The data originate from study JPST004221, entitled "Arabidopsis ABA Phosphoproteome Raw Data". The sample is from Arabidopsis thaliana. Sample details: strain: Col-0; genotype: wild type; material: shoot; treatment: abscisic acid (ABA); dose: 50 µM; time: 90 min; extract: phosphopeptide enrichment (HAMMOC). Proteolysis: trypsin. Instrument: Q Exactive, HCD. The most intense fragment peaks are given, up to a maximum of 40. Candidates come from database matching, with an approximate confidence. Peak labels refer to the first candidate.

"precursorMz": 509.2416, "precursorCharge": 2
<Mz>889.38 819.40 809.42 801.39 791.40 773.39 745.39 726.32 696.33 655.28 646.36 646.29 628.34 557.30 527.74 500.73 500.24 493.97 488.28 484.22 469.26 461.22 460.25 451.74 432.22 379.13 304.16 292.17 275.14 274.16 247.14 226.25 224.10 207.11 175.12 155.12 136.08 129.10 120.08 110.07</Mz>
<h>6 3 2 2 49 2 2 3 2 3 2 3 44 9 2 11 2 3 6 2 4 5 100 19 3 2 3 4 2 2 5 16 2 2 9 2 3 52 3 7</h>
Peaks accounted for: y1 +R (175.12), y2 +E (304.16), y4 +AI (488.28), y5 +S[Phospho] (655.28), y6 +A (726.32), y7 +Y (889.38), b2 +KY (292.17), y5-H3PO4 (557.30), y6-H3PO4 (628.34), y7-H3PO4 (791.40), b2-H2O (274.16), b2-NH3 (275.14), b4-H3PO4 (432.22), b7-H3PO4 (745.39), prec-H3PO4^2 (460.25), prec-H2O^2 (500.24), prec-NH3^2 (500.73), imm(Y) (136.08)
Candidate: KYAS[Phospho]AIER
Match confidence: 0.99
Mods: phosphorylation on S4
Formula: C41H69N12O16P
Monoisotopic mass: 1016.4692 Da
Share of listed intensity explained: 65%
Bonds covered: 6 of 7
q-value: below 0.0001